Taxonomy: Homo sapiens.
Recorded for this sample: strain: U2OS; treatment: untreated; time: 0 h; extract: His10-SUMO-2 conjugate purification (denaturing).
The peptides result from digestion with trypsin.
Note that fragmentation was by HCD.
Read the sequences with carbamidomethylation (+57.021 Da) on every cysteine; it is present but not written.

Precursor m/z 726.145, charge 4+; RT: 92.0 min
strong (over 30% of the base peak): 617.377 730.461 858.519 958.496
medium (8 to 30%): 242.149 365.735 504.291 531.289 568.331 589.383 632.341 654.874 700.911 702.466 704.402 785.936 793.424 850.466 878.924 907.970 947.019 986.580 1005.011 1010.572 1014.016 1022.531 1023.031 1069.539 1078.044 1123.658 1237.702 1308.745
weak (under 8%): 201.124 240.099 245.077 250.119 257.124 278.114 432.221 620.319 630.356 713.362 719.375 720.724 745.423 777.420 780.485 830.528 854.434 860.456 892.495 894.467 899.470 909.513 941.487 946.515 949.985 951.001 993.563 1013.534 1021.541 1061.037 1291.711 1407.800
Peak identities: 568.33 is y4 | 780.49 is y6 +LV | 909.51 is y7 +E | 1010.57 is y8 +T | 1123.66 is y9 +L | 1237.70 is y10 +N | 1308.75 is y11 +A | 654.87 is y11^2 | 1407.80 is y12 +V | 704.40 is y12^2 | 785.94 is y13^2 +Y | 850.47 is y14^2 +E | 907.97 is y15^2 +D | 958.50 is y16^2 +T | 1022.53 is y17^2 +Q | 504.29 is b4 | 617.38 is b5 +L | 730.46 is b6 +L | 365.74 is b6^2 | 858.52 is b7 +Q | 986.58 is b8 +Q | 892.50 is y7-NH3 | 993.56 is y8-NH3 | 1291.71 is y11-NH3 | 777.42 is y13-NH3^2 | 899.47 is y15-NH3^2 | 949.99 is y16-NH3^2 | 1013.53 is y17-H2O^2 | 1014.02 is y17-NH3^2 | 1078.04 is y18-NH3^2 | 589.38 is a5 | 702.47 is a6 | 830.53 is a7 | 242.15 is int(LQ) | 245.08 is int(DE) | 257.12 is int(QQ) | 1023.03 is y17^2 M+1
Proposed peptide: RLAYLLQQTDEYVANLTELVRQHK, probability 0.99
Molecular formula: C129H209N37O39; Share of listed intensity explained: 76%; Backbone bonds with an ion: 16 of 23; From protein: SWI/SNF-related matrix-associated actin-dependent regulator of chromatin subfamily A member 4 (SMARCA4, P51532); Observed mass: 2900.551 Da; Order not fixed by the main ion series: R1-Y4, L19-V20, R21-K24